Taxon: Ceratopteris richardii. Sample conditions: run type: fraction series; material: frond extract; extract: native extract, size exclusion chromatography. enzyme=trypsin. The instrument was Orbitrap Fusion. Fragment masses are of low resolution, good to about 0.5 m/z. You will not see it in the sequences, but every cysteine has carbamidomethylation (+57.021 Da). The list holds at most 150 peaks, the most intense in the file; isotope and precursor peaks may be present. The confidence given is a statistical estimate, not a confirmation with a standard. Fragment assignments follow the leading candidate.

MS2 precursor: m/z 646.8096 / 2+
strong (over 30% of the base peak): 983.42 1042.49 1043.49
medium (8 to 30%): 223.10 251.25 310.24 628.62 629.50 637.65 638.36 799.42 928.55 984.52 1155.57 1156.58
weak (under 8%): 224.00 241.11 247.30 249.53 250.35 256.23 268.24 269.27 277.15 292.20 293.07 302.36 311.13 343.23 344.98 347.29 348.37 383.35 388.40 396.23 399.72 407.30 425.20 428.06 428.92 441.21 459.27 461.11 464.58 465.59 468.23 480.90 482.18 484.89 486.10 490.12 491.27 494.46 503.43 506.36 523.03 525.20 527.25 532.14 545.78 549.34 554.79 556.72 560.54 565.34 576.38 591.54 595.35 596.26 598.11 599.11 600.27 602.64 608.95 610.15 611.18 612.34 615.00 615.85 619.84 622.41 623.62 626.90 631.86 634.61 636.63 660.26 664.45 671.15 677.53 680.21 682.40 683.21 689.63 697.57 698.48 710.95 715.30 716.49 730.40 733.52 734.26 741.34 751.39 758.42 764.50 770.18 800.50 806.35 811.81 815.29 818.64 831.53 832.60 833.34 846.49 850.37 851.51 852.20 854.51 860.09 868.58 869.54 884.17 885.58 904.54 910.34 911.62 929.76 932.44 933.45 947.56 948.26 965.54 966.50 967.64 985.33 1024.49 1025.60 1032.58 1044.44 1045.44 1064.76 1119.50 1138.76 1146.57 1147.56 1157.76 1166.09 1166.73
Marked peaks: a2 223.10, b2 251.25, y2-18 292.20, y2 310.24, b3-18 347.29, y3 425.20, b5 595.35, b5 M+1 596.26, parent-18^2 637.65, y6 698.48, b7-18 751.39, y7 799.42, y7 M+1 800.50, b8-18 850.37, b8 868.58, b8 M+1 869.54, y8 928.55, b9-18 965.54, b9-17 966.50, b9-17 M+1 967.64, b9 983.42, b9 M+1 984.52, y9-18 1024.49, y9 1042.49, y9 M+1 1043.49, b10 1146.57, b10 M+1 1147.56, y10 1155.57, y10 M+1 1156.58
Proposed sequence: HINETSSVDYK (confidence 99%)
PTMs: none; Monoisotopic mass: 1291.6044 Da; Backbone bonds with an ion: 8 of 10; Neutral mass: 1291.605 Da; Residues whose order the peaks leave open: S6-V8